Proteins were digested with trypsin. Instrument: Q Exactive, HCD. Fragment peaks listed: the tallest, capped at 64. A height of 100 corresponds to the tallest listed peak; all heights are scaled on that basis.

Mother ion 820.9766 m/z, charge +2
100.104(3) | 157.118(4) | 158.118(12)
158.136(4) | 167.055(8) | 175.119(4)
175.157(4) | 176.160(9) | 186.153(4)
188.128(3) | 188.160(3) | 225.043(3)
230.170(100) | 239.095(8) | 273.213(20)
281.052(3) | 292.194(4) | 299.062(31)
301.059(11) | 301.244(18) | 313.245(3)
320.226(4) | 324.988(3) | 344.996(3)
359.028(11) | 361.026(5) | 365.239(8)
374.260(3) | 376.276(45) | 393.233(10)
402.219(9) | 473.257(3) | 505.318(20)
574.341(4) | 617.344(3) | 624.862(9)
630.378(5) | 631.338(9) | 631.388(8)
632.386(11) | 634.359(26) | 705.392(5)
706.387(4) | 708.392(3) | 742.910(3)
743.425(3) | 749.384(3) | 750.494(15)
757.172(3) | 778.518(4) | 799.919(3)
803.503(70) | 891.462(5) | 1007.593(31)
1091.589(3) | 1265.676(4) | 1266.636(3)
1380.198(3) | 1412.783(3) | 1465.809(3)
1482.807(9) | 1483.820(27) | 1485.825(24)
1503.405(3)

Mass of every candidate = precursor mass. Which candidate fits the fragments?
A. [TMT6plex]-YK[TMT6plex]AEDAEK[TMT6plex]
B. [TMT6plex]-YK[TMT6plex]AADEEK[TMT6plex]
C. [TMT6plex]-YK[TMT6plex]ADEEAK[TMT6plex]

It is B, [TMT6plex]-YK[TMT6plex]AADEEK[TMT6plex]. Looking at matched b and y ions, we get 7 for A, 10 for B and 7 for C.

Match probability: 0.99
Labelled peaks: 230.170 (cleaved tag) | 365.239 (a1) | 376.276 (y1) | 393.233 (b1) | 505.318 (y2) | 624.862 (y7^2) | 634.359 (y3) | 749.384 (y4) | 750.494 (b2) | 891.462 (y6) | 1007.593 (b5) | 1265.676 (b7)